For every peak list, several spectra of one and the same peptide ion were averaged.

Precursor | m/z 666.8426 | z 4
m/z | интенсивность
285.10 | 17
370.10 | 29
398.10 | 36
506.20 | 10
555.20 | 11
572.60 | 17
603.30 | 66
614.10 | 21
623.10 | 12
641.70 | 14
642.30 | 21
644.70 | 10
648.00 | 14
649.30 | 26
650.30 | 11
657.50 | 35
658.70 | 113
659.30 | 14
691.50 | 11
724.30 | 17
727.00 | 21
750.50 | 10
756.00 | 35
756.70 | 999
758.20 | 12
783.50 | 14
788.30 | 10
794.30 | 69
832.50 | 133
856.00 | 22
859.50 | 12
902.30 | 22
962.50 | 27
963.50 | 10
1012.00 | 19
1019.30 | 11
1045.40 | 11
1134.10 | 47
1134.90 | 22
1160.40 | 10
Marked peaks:
y_13 2+ 727.00
y_18 2+ 962.50
y_21 2+ +PFV 1134.10
y_22 3+ +L 794.30
y_24 3+ +AN 856.00
b_4 398.10
b_18 2+ 902.30
a_4 370.10
b_16 2+ or y_21 3+ 756.70
y_23 3+ or y_15 2+ 832.50
Possible sequences:
#1 VANLPFVGSDVLASAAC[Carbamidomethyl]MDKDVTKR (confidence 0.99)
Monoisotopic mass: 2663.3411 Da | Cleavages seen: 6 of 24 | Stretches of unproven order: A2-N3, P5-V7, G8-L12, A13-M18, D19-R25

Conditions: Sample: Escherichia coli. Frag. method: CID. The fragment scans are low resolution (about ±0.5 m/z).